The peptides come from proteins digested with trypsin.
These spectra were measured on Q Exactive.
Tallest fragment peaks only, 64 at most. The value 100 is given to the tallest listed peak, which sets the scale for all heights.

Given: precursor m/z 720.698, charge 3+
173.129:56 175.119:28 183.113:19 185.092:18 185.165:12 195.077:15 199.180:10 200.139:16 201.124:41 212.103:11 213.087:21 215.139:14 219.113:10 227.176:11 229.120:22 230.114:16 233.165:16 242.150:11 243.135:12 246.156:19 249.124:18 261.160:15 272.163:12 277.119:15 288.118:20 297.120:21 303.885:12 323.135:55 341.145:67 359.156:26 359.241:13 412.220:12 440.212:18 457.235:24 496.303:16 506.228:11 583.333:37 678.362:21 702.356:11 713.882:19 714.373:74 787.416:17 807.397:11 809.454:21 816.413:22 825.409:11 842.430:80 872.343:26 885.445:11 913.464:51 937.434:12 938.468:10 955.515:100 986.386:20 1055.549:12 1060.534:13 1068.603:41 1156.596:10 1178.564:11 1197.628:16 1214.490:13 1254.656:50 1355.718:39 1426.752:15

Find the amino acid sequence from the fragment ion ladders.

The precursor appears at m/z 720.698 with charge 3+; its neutral mass is 2159.072 Da.

y series read C-terminus first; origin at water plus a proton (19.018):
y1 175.119: +156.101 = R
y2 246.156: +71.037 = A
y3 359.241: +113.085 = L/I
y4 496.303: +137.062 = H
y5 583.333: +87.030 = S
y6 714.373: +131.040 = M
y7 842.430: +128.057 = Q
y8 955.515: +113.085 = L/I
y9 1068.603: +113.088 = L/I
y10 1197.628: +129.025 = E
y11 1254.656: +57.028 = G
y12 1355.718: +101.062 = T
y13 1426.752: +71.034 = A
End of the y ladder to MH+: 733.33 = unidentified residues

So far the sequence reads <733.33>ATGELLQMSHLAR, with masses in place of the unread parts. L stands for leucine or isoleucine, which have the same mass.

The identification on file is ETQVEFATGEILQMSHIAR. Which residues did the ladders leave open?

ETQVEF weighs 733.328, for the gap of 733.33.
Peptide mass: 2159.068 Da (calculated).

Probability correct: 99%
Assignments: {"175.119": "y1", "199.180": "internal IL-CO", "201.124": "internal VE-CO", "212.103": "internal TQ-H2O", "213.087": "b2-H2O", "215.139": "internal EI-CO", "219.113": "internal FA", "227.176": "internal IL", "229.120": "internal VE", "230.114": "internal TQ", "242.150": "internal LQ", "243.135": "internal EI", "246.156": "y2", "249.124": "internal EF-CO", "277.119": "internal EF", "288.118": "internal TGE", "341.145": "b3-H2O", "359.156": "b3", "359.241": "y3", "440.212": "b4-H2O", "496.303": "y4", "583.333": "y5", "678.362": "y12^2", "713.882": "y13^2", "714.373": "y6", "787.416": "y14^2", "825.409": "y7-NH3", "842.430": "y7", "955.515": "y8", "1068.603": "y9", "1197.628": "y10", "1254.656": "y11", "1355.718": "y12", "1426.752": "y13"}